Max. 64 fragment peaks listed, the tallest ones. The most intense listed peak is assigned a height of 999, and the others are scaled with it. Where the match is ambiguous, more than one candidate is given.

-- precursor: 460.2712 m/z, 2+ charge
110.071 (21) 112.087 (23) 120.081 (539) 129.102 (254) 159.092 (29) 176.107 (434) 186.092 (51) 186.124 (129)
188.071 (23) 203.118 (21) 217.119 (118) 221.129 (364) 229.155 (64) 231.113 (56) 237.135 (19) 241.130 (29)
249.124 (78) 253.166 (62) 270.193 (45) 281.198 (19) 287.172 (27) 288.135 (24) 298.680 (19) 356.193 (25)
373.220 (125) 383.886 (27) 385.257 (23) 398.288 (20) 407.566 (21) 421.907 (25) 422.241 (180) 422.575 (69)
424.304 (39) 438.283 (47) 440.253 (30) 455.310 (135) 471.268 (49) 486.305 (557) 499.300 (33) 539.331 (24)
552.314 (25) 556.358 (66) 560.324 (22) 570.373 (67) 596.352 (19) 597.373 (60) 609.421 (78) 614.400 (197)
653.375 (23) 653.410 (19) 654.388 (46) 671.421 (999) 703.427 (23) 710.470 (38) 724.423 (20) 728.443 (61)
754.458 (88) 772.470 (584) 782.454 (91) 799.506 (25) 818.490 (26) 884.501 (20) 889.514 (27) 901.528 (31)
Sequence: FTGKLRPT (firm, 99%)
PTMs: none
Chemical formula: C42H70N12O11
Calculated mass: 918.5287 Da
Intensity explained: 65%
Backbone bonds with an ion: 6 of 7
Protein match: Hydroxysteroid dehydrogenase-like protein 2 (dhs-6, Q09979)
Position in protein: 379-386
Taxon: Caenorhabditis elegans
Precursor neutral mass: 918.528 Da
Termini: one end was not made by the enzyme
Stretches of unproven order: P7-T8
Fragment ions: 217.119 [y2] | 373.220 [y3] | 486.305 [y4] | 614.400 [y5] | 671.421 [y6] | 772.470 [y7] | 249.124 [b2] | 703.427 [b6] | 356.193 [y3-NH3] | 597.373 [y5-NH3] | 653.410 [y6-H2O] | 754.458 [y7-H2O] | 231.113 [b2-H2O] | 288.135 [b3-H2O] | 221.129 [a2] | 186.124 [internal-GK] | 270.193 [internal-LR] | 287.172 [internal-TGK] | 398.288 [internal-KLR] | 455.310 [internal-GKLR] | 112.087 [Imm-R-NH3] | 120.081 [Imm-F]

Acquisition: The sample was sourced from Caenorhabditis elegans. The proteins underwent chymotrypsin digestion.